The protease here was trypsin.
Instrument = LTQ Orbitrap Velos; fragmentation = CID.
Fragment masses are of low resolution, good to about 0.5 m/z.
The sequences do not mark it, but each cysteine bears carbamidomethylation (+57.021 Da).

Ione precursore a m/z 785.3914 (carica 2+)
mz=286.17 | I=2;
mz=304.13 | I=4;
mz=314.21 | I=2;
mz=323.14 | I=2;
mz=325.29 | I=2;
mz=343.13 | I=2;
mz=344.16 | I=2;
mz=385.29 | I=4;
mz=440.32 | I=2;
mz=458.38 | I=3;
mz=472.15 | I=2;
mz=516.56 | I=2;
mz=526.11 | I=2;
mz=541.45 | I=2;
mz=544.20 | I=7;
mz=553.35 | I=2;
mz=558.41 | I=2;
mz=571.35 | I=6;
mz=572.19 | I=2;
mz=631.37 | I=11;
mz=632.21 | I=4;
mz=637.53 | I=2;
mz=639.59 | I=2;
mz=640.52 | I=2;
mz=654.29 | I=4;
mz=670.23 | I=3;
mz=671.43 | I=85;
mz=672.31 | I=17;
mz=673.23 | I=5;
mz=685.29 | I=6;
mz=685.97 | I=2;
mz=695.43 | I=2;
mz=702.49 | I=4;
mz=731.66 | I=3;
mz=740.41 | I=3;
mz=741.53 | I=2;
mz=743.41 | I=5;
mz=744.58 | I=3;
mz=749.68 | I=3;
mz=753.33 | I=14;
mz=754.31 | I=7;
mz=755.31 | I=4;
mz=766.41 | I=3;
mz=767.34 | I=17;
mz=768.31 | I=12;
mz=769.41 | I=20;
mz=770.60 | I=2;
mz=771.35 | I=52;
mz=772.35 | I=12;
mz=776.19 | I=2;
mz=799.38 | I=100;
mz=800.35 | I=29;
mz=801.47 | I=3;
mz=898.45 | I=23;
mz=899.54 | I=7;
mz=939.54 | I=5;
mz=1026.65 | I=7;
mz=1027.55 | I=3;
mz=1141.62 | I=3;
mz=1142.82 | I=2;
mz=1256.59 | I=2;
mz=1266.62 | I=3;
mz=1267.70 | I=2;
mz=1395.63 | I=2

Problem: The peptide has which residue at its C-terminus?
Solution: Arginine, i.e. R.

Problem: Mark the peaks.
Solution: y2 (304.13) | y5 (631.37) | y7 (799.38) | y8 (898.45) | y9 (1026.65) | y10 (1141.62) | y10^2+ (571.35) | b3 (314.21) | b5 (544.20) | b6 (672.31) | b7 (771.35) | b9 (939.54) | b12 (1266.62) | b13 (1395.63) | b6-H2O (654.29) | b7-H2O (753.33) | a7 (743.41) | y5 isotope (632.21) | b6 isotope (673.23) | b7 isotope (772.35) | y7 isotope (800.35) | y8 isotope (899.54) | y9 isotope (1027.55) | b12 isotope (1267.70)

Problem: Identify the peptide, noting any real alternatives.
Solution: AEIDDKVPAPTEER
Chance of being right: 99%

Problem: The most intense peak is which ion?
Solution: What appears at m/z 799.38 is y7, namely the last 7 residues (PAPTEER), charge 1+.

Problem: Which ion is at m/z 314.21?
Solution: Assignment for m/z 314.21: b3, i.e. the first 3 residues (AEI), charge 1+.